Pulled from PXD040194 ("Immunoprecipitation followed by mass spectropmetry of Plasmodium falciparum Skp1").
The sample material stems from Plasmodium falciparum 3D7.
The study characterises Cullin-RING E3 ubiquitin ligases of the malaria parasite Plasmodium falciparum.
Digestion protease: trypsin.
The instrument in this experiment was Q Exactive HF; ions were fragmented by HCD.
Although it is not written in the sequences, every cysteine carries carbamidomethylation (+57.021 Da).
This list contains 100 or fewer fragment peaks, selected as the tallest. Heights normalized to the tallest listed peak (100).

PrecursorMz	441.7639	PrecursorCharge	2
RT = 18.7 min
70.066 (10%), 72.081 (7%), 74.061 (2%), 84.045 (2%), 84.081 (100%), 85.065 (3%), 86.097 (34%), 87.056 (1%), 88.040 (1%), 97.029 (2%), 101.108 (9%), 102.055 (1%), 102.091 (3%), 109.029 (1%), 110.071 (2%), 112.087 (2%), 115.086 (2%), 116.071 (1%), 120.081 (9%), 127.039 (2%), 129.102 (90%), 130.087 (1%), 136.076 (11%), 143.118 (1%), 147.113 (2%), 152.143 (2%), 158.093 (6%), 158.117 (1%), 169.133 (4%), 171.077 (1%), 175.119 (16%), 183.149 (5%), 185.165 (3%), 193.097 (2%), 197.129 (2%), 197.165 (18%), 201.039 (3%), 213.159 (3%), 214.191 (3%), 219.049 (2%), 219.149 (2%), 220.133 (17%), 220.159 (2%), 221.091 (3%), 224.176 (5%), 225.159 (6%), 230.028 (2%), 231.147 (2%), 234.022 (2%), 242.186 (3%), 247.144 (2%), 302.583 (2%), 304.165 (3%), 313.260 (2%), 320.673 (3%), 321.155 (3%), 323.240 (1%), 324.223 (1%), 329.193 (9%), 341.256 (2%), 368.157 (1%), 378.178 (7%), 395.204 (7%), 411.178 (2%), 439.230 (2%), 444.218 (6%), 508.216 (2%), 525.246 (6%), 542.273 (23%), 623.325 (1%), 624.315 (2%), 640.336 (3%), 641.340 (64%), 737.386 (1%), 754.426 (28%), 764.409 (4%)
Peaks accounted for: 175.119 = y1, 395.204 = y3, 542.273 = y4, 641.340 = y5, 754.426 = y6, 242.186 = b2, 341.256 = b3, 158.093 = y1-NH3, 321.155 = y2-NH3, 378.178 = y3-NH3, 525.246 = y4-NH3, 624.315 = y5-NH3, 224.176 = b2-H2O, 225.159 = b2-NH3, 323.240 = b3-H2O, 101.108 = a1, 214.191 = a2, 313.260 = a3, 185.165 = LV-CO internal, 193.097 = GY-CO internal, 213.159 = LV internal, 219.149 = VF-CO internal, 221.091 = GY internal, 247.144 = VF internal, 304.165 = VFG internal, 368.157 = FGY internal, 72.081 = immonium V, 84.081 = immonium K-NH3, 86.097 = immonium L/I, 112.087 = immonium R-NH3, 120.081 = immonium F, 136.076 = immonium Y
Putative IDs: {"KLVFGYR": "toss-up", "KIVFGYR": "toss-up"}